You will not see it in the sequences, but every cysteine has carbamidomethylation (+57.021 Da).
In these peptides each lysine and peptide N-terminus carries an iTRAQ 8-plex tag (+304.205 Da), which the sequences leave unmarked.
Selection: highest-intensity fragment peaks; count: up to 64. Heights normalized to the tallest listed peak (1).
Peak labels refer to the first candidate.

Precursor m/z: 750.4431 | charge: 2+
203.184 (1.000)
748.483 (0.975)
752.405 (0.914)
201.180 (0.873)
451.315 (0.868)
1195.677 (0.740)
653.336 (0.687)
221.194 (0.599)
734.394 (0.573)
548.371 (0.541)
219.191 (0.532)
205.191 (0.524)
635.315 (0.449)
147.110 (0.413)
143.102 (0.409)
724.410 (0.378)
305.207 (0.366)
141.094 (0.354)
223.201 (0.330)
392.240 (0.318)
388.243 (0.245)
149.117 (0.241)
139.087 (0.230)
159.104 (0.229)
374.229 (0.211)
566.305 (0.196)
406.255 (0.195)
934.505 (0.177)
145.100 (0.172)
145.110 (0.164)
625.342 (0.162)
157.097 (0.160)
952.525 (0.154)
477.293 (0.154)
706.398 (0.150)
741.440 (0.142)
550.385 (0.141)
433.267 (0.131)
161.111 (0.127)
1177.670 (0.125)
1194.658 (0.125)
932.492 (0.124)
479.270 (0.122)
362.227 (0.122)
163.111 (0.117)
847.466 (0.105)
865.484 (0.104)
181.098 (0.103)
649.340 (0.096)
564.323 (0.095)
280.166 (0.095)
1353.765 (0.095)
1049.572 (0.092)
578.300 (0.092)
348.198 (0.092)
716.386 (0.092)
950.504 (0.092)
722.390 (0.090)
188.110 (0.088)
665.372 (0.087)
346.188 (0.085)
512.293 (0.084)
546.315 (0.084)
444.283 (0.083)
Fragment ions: 451.315 -> y1, 548.371 -> y2, 748.483 -> y4, 512.293 -> y7++, 406.255 -> b1, 477.293 -> b2, 564.323 -> b3, 665.372 -> b4, 752.405 -> b5, 865.484 -> b6, 952.525 -> b7, 1049.572 -> b8, 546.315 -> b3-H2O, 734.394 -> b5-H2O, 847.466 -> b6-H2O, 934.505 -> b7-H2O, 724.410 -> a5, 741.440 -> precursor-H2O++
Best match: TASTSLSPK - 99%
Mods: only the fixed ones
Explained intensity: 32%
Bond coverage: 8 of 8
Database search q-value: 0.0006
Observed mass: 1498.872 Da
Stretches of unproven order: none

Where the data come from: Organism of origin: Sus scrofa domesticus. Conditions of this sample: run type: fraction series; strain: Duroc x Landrace x Large White crossbred; material: longissimus dorsi skeletal muscle; multiplexed diets: control (1.31% lysine), lysine deficiency (0.83% lysine), lysine rescue, pooled reference; fraction: 14. The protease here was trypsin. The spectra come from Orbitrap Fusion, and fragmentation was by HCD.